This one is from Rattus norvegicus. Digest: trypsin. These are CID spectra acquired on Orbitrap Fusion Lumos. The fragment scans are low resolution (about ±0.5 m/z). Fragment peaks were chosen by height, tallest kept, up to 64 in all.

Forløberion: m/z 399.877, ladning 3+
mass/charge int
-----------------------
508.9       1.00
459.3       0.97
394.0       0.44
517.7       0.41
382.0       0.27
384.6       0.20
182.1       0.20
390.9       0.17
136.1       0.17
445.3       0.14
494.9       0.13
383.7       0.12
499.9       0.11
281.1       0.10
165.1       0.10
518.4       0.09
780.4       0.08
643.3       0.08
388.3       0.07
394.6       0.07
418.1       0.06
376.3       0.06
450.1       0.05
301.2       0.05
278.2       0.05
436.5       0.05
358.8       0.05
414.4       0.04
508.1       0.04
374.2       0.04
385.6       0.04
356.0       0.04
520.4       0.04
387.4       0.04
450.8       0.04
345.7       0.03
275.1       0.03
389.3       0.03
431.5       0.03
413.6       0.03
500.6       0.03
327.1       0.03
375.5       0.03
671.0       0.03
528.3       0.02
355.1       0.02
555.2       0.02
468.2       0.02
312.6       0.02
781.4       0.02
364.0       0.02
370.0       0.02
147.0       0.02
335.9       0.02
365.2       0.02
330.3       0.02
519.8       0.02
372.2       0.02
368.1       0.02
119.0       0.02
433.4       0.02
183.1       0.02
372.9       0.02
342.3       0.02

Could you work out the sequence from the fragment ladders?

A precursor at m/z 399.877 with charge 3+ means a neutral mass of 1196.609 Da.

From the C-terminus, the y series, with water plus one proton (19.018) as its origin:
y1 182.1: +163.1 = Y
y2 281.1: +99.0 = V
y4 555.2: +274.1 = possibly C(+57.02) + N, or H + H
Gap from the last y ion to MH+: 642.4 = a gap (residues unknown)

In the b series, reading runs from the N-terminus and begins at a proton (1.007):
b1 301.2: +300.2 = A with the terminal +229.16
b2 414.4: +113.2 = L/I
b3 528.3: +113.9 = N
b4 643.3: +115.0 = D
b5 780.4: +137.1 = H
What is left from the last b ion to MH+ less water: 399.2 = a gap (residues unknown)

Across the two ladders, b 780.4 to the complement of y 281.1: 137.1 = H

[TMT6plex]-ALNDHHVY matches; calculated mass 1196.614 Da. The mass differences alone cannot distinguish L from I.

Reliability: 99%
Ion assignments: 136.1 (imm Y) | 165.1 (y1-17) | 182.1 (y1) | 278.2 (y4^2) | 281.1 (y2) | 301.2 (b1) | 383.7 (y6-18^2) | 390.9 (b5^2) | 394.0 (precursor-18^3) | 414.4 (b2) | 459.3 (b6^2) | 499.9 (b7-18^2) | 508.9 (b7^2) | 528.3 (b3) | 555.2 (y4) | 643.3 (b4) | 780.4 (b5) | 781.4 (b5 M+1)